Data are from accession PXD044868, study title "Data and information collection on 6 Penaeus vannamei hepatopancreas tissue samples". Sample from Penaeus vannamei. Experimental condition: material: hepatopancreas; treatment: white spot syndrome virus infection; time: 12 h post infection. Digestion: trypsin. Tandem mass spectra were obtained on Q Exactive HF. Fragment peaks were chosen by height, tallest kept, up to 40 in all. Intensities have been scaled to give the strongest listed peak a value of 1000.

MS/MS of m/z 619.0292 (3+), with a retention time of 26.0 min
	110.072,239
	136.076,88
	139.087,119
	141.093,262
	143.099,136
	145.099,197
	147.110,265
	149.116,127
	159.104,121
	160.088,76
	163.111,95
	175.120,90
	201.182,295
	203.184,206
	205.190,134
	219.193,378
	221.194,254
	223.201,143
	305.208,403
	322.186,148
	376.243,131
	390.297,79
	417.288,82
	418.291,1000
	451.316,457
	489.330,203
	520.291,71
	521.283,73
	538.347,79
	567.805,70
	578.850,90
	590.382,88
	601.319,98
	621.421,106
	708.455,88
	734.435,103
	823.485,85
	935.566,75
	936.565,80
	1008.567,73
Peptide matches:
1. TK[+304.2054]EALGGADSGLK[+304.2054] (90%)
Elemental formula: C66[13C]14H139N21[15N]2O26
Monoisotopic mass: 1854.0672 Da
Precursor mass error: -0.8 ppm
Cleavages seen: 6 of 12
Measured neutral mass: 1854.066 Da
Order not fixed by the main ion series: T1-A4, G6-A8, G11-L12
Marked peaks: 451.316 [y1], 621.421 [y3], 708.455 [y4], 734.435 [b4], 823.485 [y5], 1008.567 [y8]